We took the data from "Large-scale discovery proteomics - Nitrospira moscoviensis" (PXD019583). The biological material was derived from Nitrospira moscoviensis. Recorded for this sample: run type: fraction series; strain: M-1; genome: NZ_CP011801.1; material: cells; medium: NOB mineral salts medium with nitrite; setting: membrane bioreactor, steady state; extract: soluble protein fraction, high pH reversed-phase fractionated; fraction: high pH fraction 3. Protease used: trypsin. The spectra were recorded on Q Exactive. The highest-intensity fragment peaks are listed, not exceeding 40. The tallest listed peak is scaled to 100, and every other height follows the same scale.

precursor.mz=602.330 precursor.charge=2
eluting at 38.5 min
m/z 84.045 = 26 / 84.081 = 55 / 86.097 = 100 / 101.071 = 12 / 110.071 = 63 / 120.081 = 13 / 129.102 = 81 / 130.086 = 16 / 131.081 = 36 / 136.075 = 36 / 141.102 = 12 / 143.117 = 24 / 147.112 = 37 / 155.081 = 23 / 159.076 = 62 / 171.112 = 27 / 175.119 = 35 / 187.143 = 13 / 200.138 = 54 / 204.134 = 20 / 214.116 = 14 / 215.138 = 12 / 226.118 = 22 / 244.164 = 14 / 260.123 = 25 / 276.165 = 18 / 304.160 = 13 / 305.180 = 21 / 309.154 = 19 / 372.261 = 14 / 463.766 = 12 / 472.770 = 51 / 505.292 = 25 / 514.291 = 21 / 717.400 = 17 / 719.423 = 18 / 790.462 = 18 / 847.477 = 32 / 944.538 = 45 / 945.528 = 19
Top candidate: SATPGATLSLTGK [99%]
Explained intensity: 63% | Bonds covered: 9 of 12 | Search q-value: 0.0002 | From protein: IPT/TIG domain-containing protein (NITMOv2_2480, A0A0K2GD69) | Residues: 34-46
Annotated peaks:
84.081: imm K-NH3
86.097: imm L/I
129.102: y1-H2O
130.086: y1-NH3
131.081: a2
147.112: y1
155.081: int(PG)
159.076: b2
187.143: int(TL-CO)
204.134: y2
215.138: int(TL)
226.118: int(PGA)
260.123: b3
305.180: y3
463.766: y10-H2O++
472.770: y10++
505.292: y5
514.291: y11-H2O++
719.423: y7
790.462: y8
847.477: y9
944.538: y10